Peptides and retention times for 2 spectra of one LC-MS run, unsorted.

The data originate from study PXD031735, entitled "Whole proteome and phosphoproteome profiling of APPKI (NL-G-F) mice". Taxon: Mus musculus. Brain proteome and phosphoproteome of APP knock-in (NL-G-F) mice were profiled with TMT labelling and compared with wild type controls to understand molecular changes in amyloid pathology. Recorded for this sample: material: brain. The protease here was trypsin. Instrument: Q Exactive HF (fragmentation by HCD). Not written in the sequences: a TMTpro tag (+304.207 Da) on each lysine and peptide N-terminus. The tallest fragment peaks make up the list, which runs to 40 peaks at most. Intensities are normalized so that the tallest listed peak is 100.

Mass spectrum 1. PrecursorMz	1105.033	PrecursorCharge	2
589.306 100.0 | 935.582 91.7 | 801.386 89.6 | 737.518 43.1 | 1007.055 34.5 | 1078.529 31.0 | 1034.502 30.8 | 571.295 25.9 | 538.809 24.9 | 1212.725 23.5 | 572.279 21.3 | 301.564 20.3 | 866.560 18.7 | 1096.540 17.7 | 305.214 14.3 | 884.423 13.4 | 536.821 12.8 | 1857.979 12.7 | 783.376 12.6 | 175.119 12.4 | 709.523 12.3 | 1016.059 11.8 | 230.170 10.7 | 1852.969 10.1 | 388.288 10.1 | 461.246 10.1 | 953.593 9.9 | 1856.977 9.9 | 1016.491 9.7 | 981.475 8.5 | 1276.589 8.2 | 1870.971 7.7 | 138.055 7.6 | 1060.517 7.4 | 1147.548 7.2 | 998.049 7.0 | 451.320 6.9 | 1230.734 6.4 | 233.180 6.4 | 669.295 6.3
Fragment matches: 175.119 (y1), 461.246 (y5), 589.306 (y6), 801.386 (y8), 737.518 (b1), 866.560 (b2), 571.295 (y6-H2O), 572.279 (y6-NH3), 783.376 (y8-H2O), 884.423 (y9-H3PO4), 981.475 (y10-H3PO4), 1078.529 (y11-H3PO4), 935.582 (b3-H3PO4), 709.523 (a1), 305.214 (cleaved tag)
Peptide: KES(ph)PPT(ph)PDQGAASR [firm]
Retention time: 23.6 min

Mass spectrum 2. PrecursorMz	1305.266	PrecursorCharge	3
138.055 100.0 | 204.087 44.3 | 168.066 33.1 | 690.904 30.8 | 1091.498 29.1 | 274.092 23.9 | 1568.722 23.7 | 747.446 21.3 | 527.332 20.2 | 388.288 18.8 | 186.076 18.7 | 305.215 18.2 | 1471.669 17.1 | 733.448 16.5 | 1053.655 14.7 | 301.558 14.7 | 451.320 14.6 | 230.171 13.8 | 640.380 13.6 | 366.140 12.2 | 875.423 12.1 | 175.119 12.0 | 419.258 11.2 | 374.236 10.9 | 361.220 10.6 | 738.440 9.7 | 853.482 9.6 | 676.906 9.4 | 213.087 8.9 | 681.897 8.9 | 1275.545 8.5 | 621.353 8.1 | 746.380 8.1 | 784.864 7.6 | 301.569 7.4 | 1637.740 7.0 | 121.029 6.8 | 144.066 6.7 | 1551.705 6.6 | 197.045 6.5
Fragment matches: 175.119 (y1), 361.220 (y3), 746.380 (y6), 875.423 (y7), 1091.498 (y9), 419.258 (b1), 621.353 (b3), 1053.655 (b4), 527.332 (b4²⁺), 640.380 (b6²⁺), 690.904 (b7²⁺), 747.446 (b8²⁺), 853.482 (b10²⁺), 1275.545 (y11-H3PO4), 1471.669 (y13-H3PO4), 1568.722 (y14-H3PO4), 784.864 (y14-H3PO4²⁺), 681.897 (b7-H2O²⁺), 738.440 (b8-H2O²⁺), 213.087 (int(PD)), 305.215 (cleaved tag)
Peptide: NTTKPETIPDMEDS(ph)PPVS(ph)DSEEQQESVR [good]
Retention time: 79.3 min